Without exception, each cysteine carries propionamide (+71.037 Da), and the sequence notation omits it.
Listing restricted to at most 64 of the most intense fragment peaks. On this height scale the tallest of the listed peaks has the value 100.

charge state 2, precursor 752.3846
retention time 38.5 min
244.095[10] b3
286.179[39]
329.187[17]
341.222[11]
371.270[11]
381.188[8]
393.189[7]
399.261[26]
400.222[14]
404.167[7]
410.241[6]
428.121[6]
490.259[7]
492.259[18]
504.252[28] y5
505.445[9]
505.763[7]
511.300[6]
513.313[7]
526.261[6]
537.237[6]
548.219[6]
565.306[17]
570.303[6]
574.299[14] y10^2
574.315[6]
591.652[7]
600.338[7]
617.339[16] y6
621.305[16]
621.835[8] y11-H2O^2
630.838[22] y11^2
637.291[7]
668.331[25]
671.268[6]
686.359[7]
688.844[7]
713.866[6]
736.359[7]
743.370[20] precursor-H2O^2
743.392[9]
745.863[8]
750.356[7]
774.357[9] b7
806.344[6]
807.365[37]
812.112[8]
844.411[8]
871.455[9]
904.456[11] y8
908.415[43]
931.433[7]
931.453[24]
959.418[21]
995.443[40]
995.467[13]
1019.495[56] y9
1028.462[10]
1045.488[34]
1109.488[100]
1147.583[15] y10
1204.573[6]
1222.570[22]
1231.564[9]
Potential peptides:
* GADIKDCLIGSGQR (confidence 0.99)
Modified residues: only the fixed ones | Error: +2.3 ppm | Matched intensity: 21% | Bond coverage: 7 of 13 | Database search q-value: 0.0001 | Observed mass: 1502.755 Da

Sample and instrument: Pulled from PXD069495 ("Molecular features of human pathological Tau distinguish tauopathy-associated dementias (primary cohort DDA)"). Sample source (organism): Homo sapiens. Sample details: material: cerebral cortex; clinical group: Alzheimer disease; extract: sarkosyl-insoluble fraction. The digesting enzyme was trypsin. The instrument in this experiment was timsTOF Pro.